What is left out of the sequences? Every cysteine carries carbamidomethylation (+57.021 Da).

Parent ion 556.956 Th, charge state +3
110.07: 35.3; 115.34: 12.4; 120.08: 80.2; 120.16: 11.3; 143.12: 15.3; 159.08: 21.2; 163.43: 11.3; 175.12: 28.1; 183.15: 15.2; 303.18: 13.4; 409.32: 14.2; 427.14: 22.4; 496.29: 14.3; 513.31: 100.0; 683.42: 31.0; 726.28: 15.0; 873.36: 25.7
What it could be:
* CEHVAEFLGIPLQR (99%)
Modified residues: only the fixed ones | Elemental formula: C74H117N21O21S | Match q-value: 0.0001 | From protein: Proline--tRNA ligase (proS, Q0K6Q0) | Location: 263-276 | Stretches of unproven order: C1-H3, V4-E6, G9-I10, P11-L12
Explained peaks:
y1: 175.12
y2: 303.18
y4: 513.31
y6: 683.42
b3: 427.14
b6: 726.28
b7: 873.36
y4-NH3: 496.29
H immonium: 110.07
F immonium: 120.08

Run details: Sample species: Cupriavidus necator H16. Biotinylated promoter DNA on streptavidin magnetic beads pulled down proteins from French-press lysates. Eluates were separated by SDS-PAGE, then in-gel reduced, alkylated and trypsin-digested, and desalted on C18 StageTips. Analysis used a 50 cm C18 nanoLC column on a Q Exactive HF, DDA top10 HCD. Experimental condition: strain: Re2058/pCB113 (derived from H16); material: promoter pull-down eluate from crude protein extract; medium: mineral salts medium with canola oil and urea; treatment: promoter DNA pull-down. For digestion, trypsin was used. Mass spectrometer: Q Exactive HF. Peaks come from MaxQuant's processed lists, in which most multiply charged fragments are given as 1+.